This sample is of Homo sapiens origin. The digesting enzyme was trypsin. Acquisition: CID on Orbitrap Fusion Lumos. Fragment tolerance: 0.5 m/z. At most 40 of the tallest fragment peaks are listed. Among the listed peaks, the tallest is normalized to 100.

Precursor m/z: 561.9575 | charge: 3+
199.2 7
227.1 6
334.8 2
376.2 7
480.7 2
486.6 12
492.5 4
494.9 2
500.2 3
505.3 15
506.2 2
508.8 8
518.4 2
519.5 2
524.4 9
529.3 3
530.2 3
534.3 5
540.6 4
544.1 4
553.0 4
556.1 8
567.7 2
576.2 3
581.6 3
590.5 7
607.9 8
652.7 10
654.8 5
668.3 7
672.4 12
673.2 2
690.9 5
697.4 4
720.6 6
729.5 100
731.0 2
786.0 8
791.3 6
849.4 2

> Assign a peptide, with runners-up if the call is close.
{"ILNEM(+15.99)RDQYEK(+229.16)": "almost certain, 99%"}

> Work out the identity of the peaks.
y1 = 376.2 | y2 = 505.3 | y3 = 668.3 | y3²⁺ = 334.8 | y6²⁺ = 534.3 | y7²⁺ = 607.9 | y8²⁺ = 672.4 | y9²⁺ = 729.5 | y9³⁺ = 486.6 | y10²⁺ = 786.0 | y10³⁺ = 524.4 | b2 = 227.1 | b8²⁺ = 508.8 | b9²⁺ = 590.5 | b10²⁺ = 654.8 | a2 = 199.2 | precursor-H2O³⁺ = 556.1 | y2+i = 506.2